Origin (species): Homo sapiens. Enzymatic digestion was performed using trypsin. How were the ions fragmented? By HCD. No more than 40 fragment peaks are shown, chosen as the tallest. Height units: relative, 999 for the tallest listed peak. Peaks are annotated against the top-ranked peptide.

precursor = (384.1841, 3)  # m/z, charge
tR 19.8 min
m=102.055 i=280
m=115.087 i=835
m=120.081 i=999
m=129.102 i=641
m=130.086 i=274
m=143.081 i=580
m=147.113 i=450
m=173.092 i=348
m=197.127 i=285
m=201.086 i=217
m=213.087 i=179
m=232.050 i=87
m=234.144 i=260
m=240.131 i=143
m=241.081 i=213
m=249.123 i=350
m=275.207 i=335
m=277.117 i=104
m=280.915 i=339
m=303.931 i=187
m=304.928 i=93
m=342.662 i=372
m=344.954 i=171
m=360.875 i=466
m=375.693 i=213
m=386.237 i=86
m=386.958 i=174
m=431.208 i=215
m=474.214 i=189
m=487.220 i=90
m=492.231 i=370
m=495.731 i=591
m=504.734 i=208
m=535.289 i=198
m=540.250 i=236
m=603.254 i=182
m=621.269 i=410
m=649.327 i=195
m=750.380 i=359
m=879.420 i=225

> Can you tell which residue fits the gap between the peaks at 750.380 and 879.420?
The residue mass of glutamate (E) is 129.043, which matches the gap of 129.040.

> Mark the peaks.
147.113,y1
275.207,y2
535.289,y4
649.327,y5
750.380,y6
375.693,y6++
879.420,y7
504.734,y8++
540.250,y9++
143.081,b2
129.102,y1-H2O
130.086,y1-NH3
386.237,y3-H2O
431.208,y7-H2O++
495.731,y8-H2O++
115.087,a2
173.092,int. AE-CO
201.086,int. AE
102.055,imm. E

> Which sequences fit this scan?
AAEETNMEKK
Confidence in the match: secure, 99%

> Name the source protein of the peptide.
LIM domain and actin-binding protein 1 (LIMA1, Q9UHB6), residues 44 to 53.

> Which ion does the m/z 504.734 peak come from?
Ion y8++ is the peak at m/z 504.734: the last 8 residues (EETNMEKK), charge 2+.

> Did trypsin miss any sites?
Yes: after K9 (1 in all).